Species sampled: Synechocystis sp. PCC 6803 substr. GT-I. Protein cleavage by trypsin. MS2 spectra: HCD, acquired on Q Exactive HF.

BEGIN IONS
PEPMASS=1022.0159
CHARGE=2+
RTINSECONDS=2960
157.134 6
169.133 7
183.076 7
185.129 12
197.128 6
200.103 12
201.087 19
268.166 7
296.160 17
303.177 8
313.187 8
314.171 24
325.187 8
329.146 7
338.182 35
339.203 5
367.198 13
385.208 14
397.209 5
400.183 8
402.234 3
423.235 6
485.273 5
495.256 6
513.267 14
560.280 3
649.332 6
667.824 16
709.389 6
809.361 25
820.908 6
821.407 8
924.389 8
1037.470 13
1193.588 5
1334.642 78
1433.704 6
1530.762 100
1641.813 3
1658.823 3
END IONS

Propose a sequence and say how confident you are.
EALAQPVPTVIDC[Carbamidomethyl]PVDYR (0.99)

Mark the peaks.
{"y13": 1530.762, "y11": 1334.642, "y2": 338.182, "y6": 809.361, "b3": 314.171, "b2": 201.087, "b3-H2O": 296.160, "y11 2+": 667.824, "b4": 385.208, "b5": 513.267, "y8": 1037.470, "b4-H2O": 367.198, "int(AQ)": 200.103, "int(AL)": 185.129, "int(QPV)": 325.187, "int(LAQ)": 313.187, "y7": 924.389, "y14-NH3 2+": 821.407, "int(PV-CO)": 169.133, "b2-H2O": 183.076, "b5-H2O": 495.256, "y14-H2O 2+": 820.908, "y5": 649.332, "int(PV)": 197.128, "int(AL-CO)": 157.134, "b7": 709.389, "y12": 1433.704, "a5": 485.273, "y14": 1658.823}

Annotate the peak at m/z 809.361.
That peak, m/z 809.361, is y6: the last 6 residues (CPVDYR), charge 1+.

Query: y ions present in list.
y2, y5, y6, y7, y8, y11, y12, y13 and y14.